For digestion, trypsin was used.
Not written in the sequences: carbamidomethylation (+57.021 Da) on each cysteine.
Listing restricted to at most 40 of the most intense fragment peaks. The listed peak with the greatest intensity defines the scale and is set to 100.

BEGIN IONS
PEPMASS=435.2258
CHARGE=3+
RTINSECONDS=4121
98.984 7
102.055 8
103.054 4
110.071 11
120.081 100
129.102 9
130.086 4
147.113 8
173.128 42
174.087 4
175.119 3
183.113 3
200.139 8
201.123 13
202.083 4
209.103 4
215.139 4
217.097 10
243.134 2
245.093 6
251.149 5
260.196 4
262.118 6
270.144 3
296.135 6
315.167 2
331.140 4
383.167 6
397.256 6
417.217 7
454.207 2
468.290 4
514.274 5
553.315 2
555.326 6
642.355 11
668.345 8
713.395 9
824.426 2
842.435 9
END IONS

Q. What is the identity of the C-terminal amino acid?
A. Lysine (K)

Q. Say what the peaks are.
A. 147.113 y1+, 260.196 y2+, 397.256 y3+, 468.290 y4+, 555.326 y5+, 642.355 y6+, 713.395 y7+, 842.435 y8+, 262.118 b2+, 129.102 y1-H2O+, 130.086 y1-NH3+, 824.426 y8-H2O+, 245.093 b2-NH3+, 331.140 b3-H2O+, 173.128 internal SL-CO, 174.087 internal NS-CO, 183.113 internal SL-H2O, 201.123 internal SL, 202.083 internal NS, 209.103 internal AH, 215.139 internal LE-CO, 243.134 internal LE, 251.149 internal HL, 296.135 internal SAH, 315.167 internal NSL, 383.167 internal SSAH, 102.055 immonium E, 110.071 immonium H, 120.081 immonium F

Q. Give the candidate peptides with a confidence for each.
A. {"FNSLEASSAHLK": 0.99}

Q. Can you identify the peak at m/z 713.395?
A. The peak at m/z 713.395 is assigned to y7+, which represents the last 7 residues (ASSAHLK), charge 1+.

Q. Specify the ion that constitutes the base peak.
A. You are looking at immonium F at m/z 120.081, which corresponds to the immonium ion of phenylalanine.